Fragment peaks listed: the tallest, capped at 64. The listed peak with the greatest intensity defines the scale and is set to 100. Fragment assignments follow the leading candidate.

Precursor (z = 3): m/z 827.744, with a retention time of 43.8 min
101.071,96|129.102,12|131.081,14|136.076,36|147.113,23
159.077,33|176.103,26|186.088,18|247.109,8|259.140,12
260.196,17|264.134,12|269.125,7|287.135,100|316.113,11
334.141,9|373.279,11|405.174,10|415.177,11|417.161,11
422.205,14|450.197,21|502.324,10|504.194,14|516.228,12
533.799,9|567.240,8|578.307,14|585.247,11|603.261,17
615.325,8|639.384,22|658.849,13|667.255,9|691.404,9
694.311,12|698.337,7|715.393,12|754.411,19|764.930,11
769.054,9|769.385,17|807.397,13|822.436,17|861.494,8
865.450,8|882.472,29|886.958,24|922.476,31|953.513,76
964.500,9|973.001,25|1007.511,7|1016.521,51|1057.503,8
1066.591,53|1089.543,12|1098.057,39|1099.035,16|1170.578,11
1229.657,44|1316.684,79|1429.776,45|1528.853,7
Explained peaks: 287.135 b3; 101.071 imm. Q; 1316.684 y11; 953.513 y8; 1066.591 y9; 1016.521 y18^2; 1429.776 y12; 1229.657 y10; 1098.057 y19^2; 136.076 imm. Y; 159.077 b2; 922.476 y16^2; 882.472 y7; 973.001 y17^2; 886.958 y15^2; 147.113 y1; 639.384 y5; 450.197 b4; 754.411 y6; 186.088 internal-GQ; 260.196 y2; 822.436 y14^2; 422.205 a4; 131.081 a2; 658.849 y11^2; 259.140 a3; 715.393 y12^2; 129.102 y1-H2O; 1089.543 y19-NH3^2; 316.113 internal-AED; 417.161 internal-TAED; 764.930 y13^2; 373.279 y3; 502.324 y4; 533.799 y9^2; 964.500 y17-NH3^2; 865.450 y7-NH3; 615.325 y10^2; 1528.853 y13; 269.125 b3-H2O; 1007.511 y18-H2O^2
First choice: TGQYSTAEDVLSYLAQDHEIIK - high
Elemental formula: C109H169N27O39
Intensity explained: 80%
Bond coverage: 20 of 21
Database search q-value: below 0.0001
Taxon: Cellulophaga lytica
Neutral mass: 2480.210 Da
Order not fixed by the main ion series: T1-G2

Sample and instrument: Species listed for the study: Cellulophaga lytica and Pseudosulfitobacter pseudonitzschiae. Recorded for this sample: material: cells from agar colonies; medium: RMAR agar (1.2% agar). Proteolysis was carried out with trypsin. Acquisition: HCD on Orbitrap Exploris 480.